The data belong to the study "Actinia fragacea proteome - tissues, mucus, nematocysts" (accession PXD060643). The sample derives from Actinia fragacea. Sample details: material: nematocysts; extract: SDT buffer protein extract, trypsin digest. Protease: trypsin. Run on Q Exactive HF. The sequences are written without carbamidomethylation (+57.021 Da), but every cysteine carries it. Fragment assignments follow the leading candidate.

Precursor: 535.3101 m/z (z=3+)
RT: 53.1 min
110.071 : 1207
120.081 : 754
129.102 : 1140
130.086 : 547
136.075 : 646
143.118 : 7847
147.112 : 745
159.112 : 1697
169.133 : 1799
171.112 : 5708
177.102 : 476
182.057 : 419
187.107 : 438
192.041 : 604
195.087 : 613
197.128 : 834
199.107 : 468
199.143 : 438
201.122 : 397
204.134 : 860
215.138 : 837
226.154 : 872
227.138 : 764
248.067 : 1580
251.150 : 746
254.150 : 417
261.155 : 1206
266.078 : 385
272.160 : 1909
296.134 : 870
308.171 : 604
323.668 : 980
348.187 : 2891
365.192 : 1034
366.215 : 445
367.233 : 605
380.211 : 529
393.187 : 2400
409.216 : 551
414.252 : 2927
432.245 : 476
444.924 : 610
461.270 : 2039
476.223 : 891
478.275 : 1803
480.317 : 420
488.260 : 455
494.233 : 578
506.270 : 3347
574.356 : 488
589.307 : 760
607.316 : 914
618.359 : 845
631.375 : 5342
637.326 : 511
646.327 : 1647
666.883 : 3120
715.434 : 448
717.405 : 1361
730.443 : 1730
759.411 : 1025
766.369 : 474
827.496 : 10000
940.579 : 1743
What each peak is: 110.071 (immonium H); 129.102 (y1-H2O); 130.086 (y1-NH3); 143.118 (a2); 147.112 (y1); 169.133 (internal PV-CO); 171.112 (b2); 187.107 (y2-NH3); 195.087 (internal GH); 197.128 (internal PV); 199.107 (internal TP); 201.122 (internal LS); 204.134 (y2); 215.138 (internal LT); 251.150 (internal HL); 254.150 (b3-H2O); 261.155 (y3); 272.160 (b3); 296.134 (internal TGH); 308.171 (internal GHL); 323.668 (b7-H2O 2+); 348.187 (y4); 367.233 (internal LPVG); 380.211 (b8-H2O 2+); 393.187 (internal PTGH); 409.216 (internal TGHL); 414.252 (y9 2+); 444.924 (y14 3+); 461.270 (y5); 478.275 (b10-H2O 2+); 480.317 (internal PVGLL); 506.270 (internal PTGHL); 574.356 (y6); 618.359 (y13 2+); 631.375 (y7); 646.327 (b7-H2O); 666.883 (y14 2+); 717.405 (y15 2+); 730.443 (y8); 759.411 (b8-H2O); 827.496 (y9); 940.579 (y10)
Putative peptide: GLTPTGHLPVGLLSGGK, probability 0.99
PTMs: none; Chemical formula: C72H122N20O21; Calculated monoisotopic mass: 1602.9093 Da; Precursor mass error: -0.5 ppm; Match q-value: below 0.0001